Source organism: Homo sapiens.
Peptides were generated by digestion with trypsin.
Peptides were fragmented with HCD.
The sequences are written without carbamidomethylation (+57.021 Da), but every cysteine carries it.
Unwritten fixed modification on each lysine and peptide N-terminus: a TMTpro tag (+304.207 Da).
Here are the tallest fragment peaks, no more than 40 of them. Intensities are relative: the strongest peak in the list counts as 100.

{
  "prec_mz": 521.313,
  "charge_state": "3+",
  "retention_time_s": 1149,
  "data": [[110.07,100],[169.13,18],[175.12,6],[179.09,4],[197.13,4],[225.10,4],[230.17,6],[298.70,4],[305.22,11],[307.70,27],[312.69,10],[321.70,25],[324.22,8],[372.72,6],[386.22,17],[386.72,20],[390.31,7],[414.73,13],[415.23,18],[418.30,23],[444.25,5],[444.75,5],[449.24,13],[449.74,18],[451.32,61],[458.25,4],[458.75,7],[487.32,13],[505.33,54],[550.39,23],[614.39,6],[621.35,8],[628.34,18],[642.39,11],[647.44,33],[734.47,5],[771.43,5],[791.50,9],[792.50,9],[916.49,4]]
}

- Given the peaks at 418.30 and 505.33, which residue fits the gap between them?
  A gap of 87.03 fits serine (S), residue mass 87.03.

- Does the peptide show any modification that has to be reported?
  No, none to report.

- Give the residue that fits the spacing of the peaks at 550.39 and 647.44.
  The distance between the peaks is 97.05, which fits the residue mass of proline (P), 97.05.

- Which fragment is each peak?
    451.32 y1
  550.39 y2
  647.44 y3
  324.22 y3^2+
  734.47 y4
  791.50 y5
  418.30 b1
  505.33 b2
  642.39 b3
  321.70 b3^2+
  771.43 b4
  386.22 b4^2+
  414.73 b5^2+
  458.25 b6^2+
  487.32 b2-18
  312.69 b3-18^2+
  449.24 b6-18^2+
  390.31 a1
  614.39 a3
  169.13 internal-PV-28
  197.13 internal-PV
  225.10 internal-SH
  110.07 imm. H
  305.22 whole tag
  792.50 y5 iso1

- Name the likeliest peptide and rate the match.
  ISHEGSPVK (prob. 0.99)